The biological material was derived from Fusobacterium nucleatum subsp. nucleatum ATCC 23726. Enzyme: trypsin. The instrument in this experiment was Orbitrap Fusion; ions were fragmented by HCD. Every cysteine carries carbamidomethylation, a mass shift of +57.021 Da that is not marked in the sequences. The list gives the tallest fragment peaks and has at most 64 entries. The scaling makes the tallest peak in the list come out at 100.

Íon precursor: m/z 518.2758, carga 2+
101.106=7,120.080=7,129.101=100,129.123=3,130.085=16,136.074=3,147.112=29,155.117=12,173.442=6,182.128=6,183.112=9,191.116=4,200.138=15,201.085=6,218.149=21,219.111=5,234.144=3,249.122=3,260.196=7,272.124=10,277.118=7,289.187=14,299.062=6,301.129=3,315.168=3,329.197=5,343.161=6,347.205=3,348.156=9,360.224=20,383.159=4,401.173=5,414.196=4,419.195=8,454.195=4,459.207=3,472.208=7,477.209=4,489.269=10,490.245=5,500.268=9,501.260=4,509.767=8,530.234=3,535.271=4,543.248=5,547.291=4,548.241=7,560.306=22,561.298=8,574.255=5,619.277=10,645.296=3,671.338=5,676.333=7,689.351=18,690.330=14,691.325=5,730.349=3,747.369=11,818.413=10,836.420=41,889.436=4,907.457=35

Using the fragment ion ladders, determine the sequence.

The precursor at m/z 518.2758 with charge 2+ has a neutral mass of 1034.537 Da.

y ions read from the C-terminal end; the starting point is water plus a proton (19.018):
y1 147.112: +128.094 = K
y2 218.149: +71.037 = A
y3 289.187: +71.038 = A
y4 360.224: +71.037 = A
y5 489.269: +129.045 = E
y6 560.306: +71.037 = A
y7 689.351: +129.045 = E
y8 836.420: +147.069 = F
y9 907.457: +71.037 = A
Delta mass, final y ion to intact peptide (MH+): 128.09 = K

b-ion ladder, read starting at the N-terminus, from a single proton (1.007):
b2 200.138: +199.131 = a gap that could be A + K
b3 347.205: +147.067 = F
b5 547.291: +200.086 = a gap that could be A + E
b6 676.333: +129.042 = E
b7 747.369: +71.036 = A
b8 818.413: +71.044 = A
b9 889.436: +71.023 = A
End of the b ladder to MH+ - H2O: 128.10 = K

Spectrum assigned to KAFEAEAAAK (calc. 1034.540 Da).

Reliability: high, 99%
Fragment matches: 101.11 = a1; 120.08 = F immonium; 129.10 = y1-H2O; 130.09 = y1-NH3; 147.11 = y1; 182.13 = b2-H2O; 183.11 = b2-NH3; 200.14 = b2; 201.09 = int. EA; 218.15 = y2; 219.11 = int. AF; 249.12 = int. FE-CO; 272.12 = int. AEA; 277.12 = int. FE; 289.19 = y3; 329.20 = b3-H2O; 343.16 = int. AEAA; 347.21 = b3; 348.16 = int. AFE; 360.22 = y4; 419.20 = int. AFEA; 489.27 = y5; 509.77 = prec-NH3++; 547.29 = b5; 560.31 = y6; 671.34 = y7-H2O; 676.33 = b6; 689.35 = y7; 730.35 = b7-NH3; 747.37 = b7; 818.41 = b8; 836.42 = y8; 889.44 = b9; 907.46 = y9